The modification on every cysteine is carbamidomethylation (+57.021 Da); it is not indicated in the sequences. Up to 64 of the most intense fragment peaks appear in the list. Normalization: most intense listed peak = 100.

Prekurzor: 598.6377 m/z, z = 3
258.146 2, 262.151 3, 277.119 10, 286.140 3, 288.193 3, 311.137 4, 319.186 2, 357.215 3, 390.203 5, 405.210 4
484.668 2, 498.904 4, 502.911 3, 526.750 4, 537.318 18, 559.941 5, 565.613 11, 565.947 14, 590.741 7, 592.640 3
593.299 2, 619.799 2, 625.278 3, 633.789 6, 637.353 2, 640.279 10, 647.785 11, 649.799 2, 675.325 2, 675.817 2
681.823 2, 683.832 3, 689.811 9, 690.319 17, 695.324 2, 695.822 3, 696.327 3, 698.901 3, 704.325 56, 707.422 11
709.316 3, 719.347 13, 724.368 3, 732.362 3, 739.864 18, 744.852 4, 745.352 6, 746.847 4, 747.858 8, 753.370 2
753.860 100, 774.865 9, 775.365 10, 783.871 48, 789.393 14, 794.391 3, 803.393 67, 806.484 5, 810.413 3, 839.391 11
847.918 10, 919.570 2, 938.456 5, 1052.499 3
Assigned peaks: 288.19 is y3, 938.46 is y9, 1052.50 is y10, 847.92 is y16 2+, 565.61 is y16 3+, 357.22 is b3, 647.79 is b12 2+, 704.33 is b13 2+, 753.86 is b14 2+, 803.39 is b15 2+, 695.32 is b13-H2O 2+, 695.82 is b13-NH3 2+, 744.85 is b14-H2O 2+, 745.35 is b14-NH3 2+, 794.39 is b15-H2O 2+, 592.64 is prec-H2O 3+, 258.15 is int. KE, 565.95 is y16 3+ iso1, 696.33 is b13-NH3 2+ iso1
Call: VKEAQSVNEGDVLVVLG, carrying a calcium ion in place of two protons (+37.947 Da) at an undetermined site
Assignment confidence: 90%
Could also be: none close
From protein: Biotin/lipoic acid binding domain protein (MXAN_5594, Q1D0U0) | Precursor neutral mass: 1792.891 Da

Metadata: Species: Myxococcus xanthus DK 1622. Sample details: strain: DK1622 background; material: cells. The proteins had been digested by trypsin. Fragmentation by HCD; spectra measured on Orbitrap Exploris 480.